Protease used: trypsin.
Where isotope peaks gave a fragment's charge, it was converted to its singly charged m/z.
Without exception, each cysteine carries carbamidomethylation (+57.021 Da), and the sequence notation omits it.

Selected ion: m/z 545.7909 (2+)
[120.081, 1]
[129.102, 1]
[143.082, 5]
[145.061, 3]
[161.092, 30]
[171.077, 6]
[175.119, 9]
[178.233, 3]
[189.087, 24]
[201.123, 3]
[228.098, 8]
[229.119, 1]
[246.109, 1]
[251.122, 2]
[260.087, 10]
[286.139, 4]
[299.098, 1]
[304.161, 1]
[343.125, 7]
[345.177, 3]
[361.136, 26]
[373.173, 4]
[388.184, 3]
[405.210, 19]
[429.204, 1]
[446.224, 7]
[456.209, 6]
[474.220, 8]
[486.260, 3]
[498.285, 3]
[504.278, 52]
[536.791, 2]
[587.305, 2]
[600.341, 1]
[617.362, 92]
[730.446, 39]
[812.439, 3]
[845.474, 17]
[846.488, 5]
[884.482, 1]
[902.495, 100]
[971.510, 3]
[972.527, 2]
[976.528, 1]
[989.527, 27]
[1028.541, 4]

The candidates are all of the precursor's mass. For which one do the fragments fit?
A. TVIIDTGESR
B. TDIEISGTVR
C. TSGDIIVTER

Best fit: C

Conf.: 0.99
Peak annotations: internal SG at 145.061, a2 at 161.092, b2-H2O at 171.077, y1 at 175.119, b2 at 189.087, internal VT at 201.123, b3-H2O at 228.098, internal DI at 229.119, b3 at 246.109, internal SGD at 260.087, internal GDI at 286.139, y2 at 304.161, b4-H2O at 343.125, b4 at 361.136, internal SGDI at 373.173, y3-NH3 at 388.184, y3 at 405.210, a5 at 446.224, b5-H2O at 456.209, b5 at 474.220, y4 at 504.278, parent-H2O++ at 536.791, b6 at 587.305, y5-NH3 at 600.341, y5 at 617.362, y6 at 730.446, y7 at 845.474, y8-H2O at 884.482, y8 at 902.495, y9-H2O at 971.510, y9 at 989.527